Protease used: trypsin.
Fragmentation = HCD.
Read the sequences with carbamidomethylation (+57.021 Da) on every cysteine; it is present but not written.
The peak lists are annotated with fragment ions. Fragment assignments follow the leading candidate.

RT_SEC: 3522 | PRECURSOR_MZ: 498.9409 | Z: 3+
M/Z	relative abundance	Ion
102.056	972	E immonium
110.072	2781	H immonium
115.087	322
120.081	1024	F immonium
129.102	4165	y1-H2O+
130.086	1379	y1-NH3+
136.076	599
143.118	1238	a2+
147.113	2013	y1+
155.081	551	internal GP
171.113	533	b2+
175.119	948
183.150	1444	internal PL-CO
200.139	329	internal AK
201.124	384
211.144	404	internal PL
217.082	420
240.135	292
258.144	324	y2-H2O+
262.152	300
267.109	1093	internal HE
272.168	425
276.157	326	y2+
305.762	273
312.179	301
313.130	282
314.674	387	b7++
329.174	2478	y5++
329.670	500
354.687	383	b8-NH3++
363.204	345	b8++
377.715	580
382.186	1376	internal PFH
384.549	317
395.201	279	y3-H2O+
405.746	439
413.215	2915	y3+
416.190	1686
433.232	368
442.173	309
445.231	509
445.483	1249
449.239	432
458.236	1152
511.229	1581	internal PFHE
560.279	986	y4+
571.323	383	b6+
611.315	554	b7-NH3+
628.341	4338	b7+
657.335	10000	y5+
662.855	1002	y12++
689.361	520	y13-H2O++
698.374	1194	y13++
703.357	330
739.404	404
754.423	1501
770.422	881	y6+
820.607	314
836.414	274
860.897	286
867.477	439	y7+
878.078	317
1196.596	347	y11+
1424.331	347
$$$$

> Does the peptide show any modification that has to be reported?
No, none.

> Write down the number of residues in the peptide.
14 residues long.

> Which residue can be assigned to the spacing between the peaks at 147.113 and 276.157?
Gap: 129.044 | Match: glutamate (E) | Residue mass: 129.043

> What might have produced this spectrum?
VAKGSQGPLPFHEK (high, 99%)

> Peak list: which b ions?
b2, b6, b7 and b8.